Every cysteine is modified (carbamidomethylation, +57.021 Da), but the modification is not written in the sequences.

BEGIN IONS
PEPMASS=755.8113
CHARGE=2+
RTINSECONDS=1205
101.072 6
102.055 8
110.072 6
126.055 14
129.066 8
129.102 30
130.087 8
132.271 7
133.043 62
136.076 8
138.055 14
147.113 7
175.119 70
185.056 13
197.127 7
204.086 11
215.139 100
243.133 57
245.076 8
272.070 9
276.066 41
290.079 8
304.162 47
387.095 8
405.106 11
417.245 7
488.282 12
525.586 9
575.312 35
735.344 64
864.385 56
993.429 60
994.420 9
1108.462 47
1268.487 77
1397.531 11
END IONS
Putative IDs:
  LECDEECSALER: 0.99
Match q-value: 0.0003
From protein: Transcriptional repressor NF-X1 (NFX1, Q12986)
Residues: 945-956
Precursor neutral mass: 1509.608 Da
Residues whose order the peaks leave open: none
Peak identities:
175.12: y1
304.16: y2
417.25: y3
488.28: y4
575.31: y5
735.34: y6
864.39: y7
993.43: y8
1108.46: y9
1268.49: y10
1397.53: y11
243.13: b2
215.14: a2
245.08: internal DE
272.07: internal EC-H2O
276.07: internal CD
290.08: internal EC
387.10: internal ECD-H2O
405.11: internal ECD
102.06: imm(E)
133.04: imm(C(cam))

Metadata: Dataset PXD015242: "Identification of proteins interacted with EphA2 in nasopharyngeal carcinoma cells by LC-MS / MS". Species sampled: Homo sapiens. Digestion: trypsin. Fragmentation: HCD; instrument: Q Exactive.